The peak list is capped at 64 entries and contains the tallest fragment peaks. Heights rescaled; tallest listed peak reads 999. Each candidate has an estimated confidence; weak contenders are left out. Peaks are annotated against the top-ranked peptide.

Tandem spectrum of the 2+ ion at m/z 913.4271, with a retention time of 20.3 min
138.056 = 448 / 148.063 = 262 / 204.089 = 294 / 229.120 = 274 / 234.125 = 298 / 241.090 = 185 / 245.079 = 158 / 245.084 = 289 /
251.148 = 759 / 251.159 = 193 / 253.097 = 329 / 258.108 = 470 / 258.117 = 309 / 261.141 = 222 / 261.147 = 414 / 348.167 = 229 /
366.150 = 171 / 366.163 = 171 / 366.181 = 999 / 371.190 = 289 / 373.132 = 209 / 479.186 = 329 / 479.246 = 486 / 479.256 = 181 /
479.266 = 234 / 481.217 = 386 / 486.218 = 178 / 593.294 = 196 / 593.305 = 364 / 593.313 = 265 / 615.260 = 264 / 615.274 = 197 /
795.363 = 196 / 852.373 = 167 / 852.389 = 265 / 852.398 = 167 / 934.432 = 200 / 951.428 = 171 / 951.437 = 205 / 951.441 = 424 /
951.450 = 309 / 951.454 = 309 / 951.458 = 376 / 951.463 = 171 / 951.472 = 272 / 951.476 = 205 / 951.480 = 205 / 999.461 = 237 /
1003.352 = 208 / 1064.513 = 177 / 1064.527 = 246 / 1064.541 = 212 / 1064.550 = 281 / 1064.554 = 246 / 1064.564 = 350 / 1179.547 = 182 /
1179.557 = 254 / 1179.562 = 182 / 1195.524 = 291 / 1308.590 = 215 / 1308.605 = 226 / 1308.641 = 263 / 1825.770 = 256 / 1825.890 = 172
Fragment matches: 148.063 [y1 +E], 261.147 [y2 +L], 251.148 [b2 +LH], 366.181 [b3 +D], 479.266 [b4 +I], 593.305 [b5 +N], 795.363 [b7 +SD], 852.389 [b8 +G], 951.454 [b9 +V], 1064.541 [b10 +L], 1179.562 [b11 +D], 1308.605 [b12 +E], 348.167 [b3-H2O], 934.432 [b9-NH3], 486.218 [internal LDEQ]
Peptide matches: {"LHDINSDGVLDEQELE": "confident, 99%"}
Formula: C76H120N20O32
Calculated monoisotopic mass: 1824.8378 Da
Cleavages seen: 12 of 15
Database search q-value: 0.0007
Species: Homo sapiens
Precursor neutral mass: 1824.840 Da

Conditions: Source species: Homo sapiens. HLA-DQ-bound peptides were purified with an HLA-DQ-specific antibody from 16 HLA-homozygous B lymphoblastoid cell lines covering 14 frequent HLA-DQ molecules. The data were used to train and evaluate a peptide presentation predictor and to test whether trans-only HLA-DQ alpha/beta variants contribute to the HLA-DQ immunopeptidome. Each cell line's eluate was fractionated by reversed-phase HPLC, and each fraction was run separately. Experimental condition: run type: fraction series; strain: IHW09084; material: HLA-homozygous B lymphoblastoid cells; medium: RPMI with 15% fetal bovine serum and sodium pyruvate; extract: HLA-DQ-bound peptides (SPVL3 antibody affinity eluate); fraction: RP-HPLC fraction 21. Take into account that no protease digestion was applied to these peptides. The data come from TripleTOF 5600.